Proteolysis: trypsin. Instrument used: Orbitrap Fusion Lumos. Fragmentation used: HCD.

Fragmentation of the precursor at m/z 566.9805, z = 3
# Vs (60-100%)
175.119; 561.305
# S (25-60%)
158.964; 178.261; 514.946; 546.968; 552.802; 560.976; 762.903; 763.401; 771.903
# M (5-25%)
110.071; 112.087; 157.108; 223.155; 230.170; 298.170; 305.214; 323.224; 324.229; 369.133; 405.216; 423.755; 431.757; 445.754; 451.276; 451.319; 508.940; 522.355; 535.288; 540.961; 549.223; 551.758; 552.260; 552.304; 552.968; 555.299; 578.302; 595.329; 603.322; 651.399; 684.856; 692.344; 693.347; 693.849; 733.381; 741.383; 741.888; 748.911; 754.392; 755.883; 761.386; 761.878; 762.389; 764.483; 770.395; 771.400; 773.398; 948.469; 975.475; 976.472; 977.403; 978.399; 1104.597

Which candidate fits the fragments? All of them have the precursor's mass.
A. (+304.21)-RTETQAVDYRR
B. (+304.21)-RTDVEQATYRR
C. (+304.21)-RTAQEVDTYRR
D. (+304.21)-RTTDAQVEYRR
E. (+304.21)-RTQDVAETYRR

Answer: C, (+304.21)-RTAQEVDTYRR.

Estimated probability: 85%
Fragment annotation: immonium R-NH3 at 112.087; y1-H2O at 157.108; y1 at 175.119; y4++ at 298.170; tag ion at 305.214; y6++ at 405.216; b5++ at 445.754; b7++ at 552.802; parent-H2O+++ at 560.976; parent-NH3+++ at 561.305; y4-NH3 at 578.302; y4 at 595.329; b8++ at 603.322; b9++ at 684.856; y5-H2O at 692.344; b10-NH3++ at 754.392; b10++ at 762.903; b10++ isotope at 763.401; b7 at 1104.597